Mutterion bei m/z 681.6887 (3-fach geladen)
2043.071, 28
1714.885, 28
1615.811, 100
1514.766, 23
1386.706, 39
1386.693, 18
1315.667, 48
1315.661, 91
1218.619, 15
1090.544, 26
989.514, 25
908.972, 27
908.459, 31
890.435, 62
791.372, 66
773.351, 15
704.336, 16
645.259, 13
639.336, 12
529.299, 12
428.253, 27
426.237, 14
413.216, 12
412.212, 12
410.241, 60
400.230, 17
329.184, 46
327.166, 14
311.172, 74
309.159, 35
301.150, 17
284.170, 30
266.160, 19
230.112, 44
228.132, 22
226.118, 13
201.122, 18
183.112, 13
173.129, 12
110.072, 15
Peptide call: GAVTVTQAPGATVVSYQEHK, very high, 99%
Modified residues: none
Backbone bonds with an ion: 14 of 19
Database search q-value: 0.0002
Observed mass: 2042.044 Da
Stretches of unproven order: G1-V3, G10-A11, Y16-Q17, H19-K20
Peak identities:
1615.811 → y15
1315.661 → y12
311.172 → b4-H2O
791.372 → y6
890.435 → y7
410.241 → b5-H2O
329.184 → b4
230.112 → TQ internal
1386.706 → y13
908.459 → y17^2
284.170 → y2
1714.885 → y16
428.253 → b5
1090.544 → y9
989.514 → y8
1514.766 → y14
228.132 → b3
266.160 → y2-H2O
201.122 → VT internal
301.150 → TQA internal
704.336 → y5
1218.619 → y11
773.351 → y6-H2O
110.072 → imm(H)
327.166 → PGAT internal
426.237 → PGATV internal
183.112 → VT-H2O internal
226.118 → APG internal
639.336 → b7-H2O
413.216 → y3
173.129 → VT-CO internal
529.299 → b6

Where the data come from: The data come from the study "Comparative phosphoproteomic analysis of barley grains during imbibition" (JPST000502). Sample details: organism: Hordeum vulgare; strain: Golden Promise; material: embryo; extract: phosphopeptide enrichment (HAMMOC, titania). Enzyme: trypsin. Tandem mass spectra were obtained on TripleTOF 5600.